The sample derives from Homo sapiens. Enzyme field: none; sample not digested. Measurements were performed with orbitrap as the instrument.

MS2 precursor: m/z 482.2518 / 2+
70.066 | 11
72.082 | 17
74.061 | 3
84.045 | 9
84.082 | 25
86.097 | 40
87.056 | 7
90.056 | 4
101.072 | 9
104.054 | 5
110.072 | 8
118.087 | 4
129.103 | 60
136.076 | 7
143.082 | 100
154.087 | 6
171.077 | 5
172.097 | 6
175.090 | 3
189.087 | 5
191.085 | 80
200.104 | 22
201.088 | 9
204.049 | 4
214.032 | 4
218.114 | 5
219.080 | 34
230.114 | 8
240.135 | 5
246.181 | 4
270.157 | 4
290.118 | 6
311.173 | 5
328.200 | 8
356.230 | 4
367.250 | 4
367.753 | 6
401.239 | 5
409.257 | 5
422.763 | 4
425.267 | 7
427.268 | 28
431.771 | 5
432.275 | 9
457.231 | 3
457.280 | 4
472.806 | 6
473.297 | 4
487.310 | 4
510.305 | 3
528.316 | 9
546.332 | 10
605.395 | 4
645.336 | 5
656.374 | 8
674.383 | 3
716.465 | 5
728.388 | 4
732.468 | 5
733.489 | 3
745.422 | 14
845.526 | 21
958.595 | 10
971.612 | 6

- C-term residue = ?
  A (alanine).

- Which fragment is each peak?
  - y1 +A, 90.06
- y2 +Q, 218.11
- y5 +KVT, 546.33
- y6 +Q, 674.38
- y7 +A, 745.42
- b2 +SM, 219.08
- b3 +A, 290.12
- b6 +QKV, 645.34
- y2-H2O, 200.10
- y2-NH3, 201.09
- y5-H2O, 528.32
- y6-H2O, 656.37
- b7-H2O, 728.39
- a2, 191.09
- internal AQK, 328.20
- internal QKV, 356.23
- internal AQKV, 427.27
- internal QKVT, 457.28
- Imm-V, 72.08
- Imm-T, 74.06
- Imm-Q-NH3, 84.05
- Imm-K-NH3, 84.08
- Imm-Q, 101.07
- Imm-M, 104.05

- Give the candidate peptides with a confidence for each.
  SMAQKVTQA
Probability: 99%